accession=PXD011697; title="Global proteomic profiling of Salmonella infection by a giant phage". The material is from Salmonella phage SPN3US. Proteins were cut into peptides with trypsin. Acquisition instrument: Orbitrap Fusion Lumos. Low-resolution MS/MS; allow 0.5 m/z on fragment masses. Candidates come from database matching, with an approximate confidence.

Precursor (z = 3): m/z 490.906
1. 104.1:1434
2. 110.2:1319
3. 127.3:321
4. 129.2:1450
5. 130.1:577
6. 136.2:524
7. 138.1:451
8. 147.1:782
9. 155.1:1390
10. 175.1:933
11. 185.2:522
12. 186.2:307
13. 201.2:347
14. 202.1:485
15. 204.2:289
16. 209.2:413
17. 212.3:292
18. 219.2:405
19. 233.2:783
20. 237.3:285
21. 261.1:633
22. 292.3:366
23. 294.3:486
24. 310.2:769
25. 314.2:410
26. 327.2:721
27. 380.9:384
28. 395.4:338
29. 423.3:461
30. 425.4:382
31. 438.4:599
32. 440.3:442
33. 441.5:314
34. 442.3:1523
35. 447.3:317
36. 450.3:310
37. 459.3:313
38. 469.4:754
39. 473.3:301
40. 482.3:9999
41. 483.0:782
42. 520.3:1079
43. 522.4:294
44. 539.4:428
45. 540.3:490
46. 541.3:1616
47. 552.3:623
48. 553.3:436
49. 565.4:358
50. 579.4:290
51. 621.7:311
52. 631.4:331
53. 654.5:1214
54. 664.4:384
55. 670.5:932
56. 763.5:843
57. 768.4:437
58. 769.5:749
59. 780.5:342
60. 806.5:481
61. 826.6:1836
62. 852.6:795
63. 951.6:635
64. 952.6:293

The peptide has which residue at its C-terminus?
It is lysine (K).

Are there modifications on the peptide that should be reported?
Nope.

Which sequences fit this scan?
* MPYKGDNINGAYK 0.99

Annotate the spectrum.
104.1 is imm. M | 129.2 is y1-H2O | 136.2 is imm. Y | 147.1 is y1 | 201.2 is a2 | 310.2 is y2 | 438.4 is y4 | 520.3 is b4 | 540.3 is y10(2+) | 552.3 is y5 | 670.5 is y12(2+) | 806.5 is b7 | 951.6 is y9 | 952.6 is y9+i

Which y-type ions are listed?
y1, y2, y4, y5, y9, y10 and y12.

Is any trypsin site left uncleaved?
Yes, 1; the enzyme did not cut after K4.

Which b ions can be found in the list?
b4 and b7.

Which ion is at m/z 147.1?
That's y1 at m/z 147.1, in other words the last residue (K), charge 1+.